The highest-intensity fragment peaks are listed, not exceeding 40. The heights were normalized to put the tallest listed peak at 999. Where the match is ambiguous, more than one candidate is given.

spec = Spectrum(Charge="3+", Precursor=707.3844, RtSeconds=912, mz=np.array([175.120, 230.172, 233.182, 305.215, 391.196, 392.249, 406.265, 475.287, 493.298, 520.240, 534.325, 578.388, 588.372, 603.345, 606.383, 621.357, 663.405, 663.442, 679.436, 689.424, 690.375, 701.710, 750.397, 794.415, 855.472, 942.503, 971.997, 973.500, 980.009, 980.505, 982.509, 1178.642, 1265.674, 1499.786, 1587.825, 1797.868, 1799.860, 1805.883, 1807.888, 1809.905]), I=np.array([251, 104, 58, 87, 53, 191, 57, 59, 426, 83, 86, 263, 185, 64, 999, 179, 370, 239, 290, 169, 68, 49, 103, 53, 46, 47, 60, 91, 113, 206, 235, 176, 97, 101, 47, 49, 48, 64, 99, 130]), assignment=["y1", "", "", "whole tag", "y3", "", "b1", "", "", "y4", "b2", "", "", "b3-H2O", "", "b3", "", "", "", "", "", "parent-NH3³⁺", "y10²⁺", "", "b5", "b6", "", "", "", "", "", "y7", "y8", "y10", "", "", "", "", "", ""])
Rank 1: (+304.21)-TQSPHSPK(+304.21)EESER, 99%
Modified residues: a TMTpro tag on the N-terminus and a TMTpro tag on K8; Chemical formula: C77[13C]14H148N22[15N]4O31; Share of listed intensity explained: 24%; Precursor neutral mass: 2119.131 Da

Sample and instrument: Taxonomy: Mus musculus. Experimental condition: run type: fraction series; material: cerebellum; fraction: 54. Digested with trypsin. Precursors were fragmented using HCD; instrument: Orbitrap Exploris 480.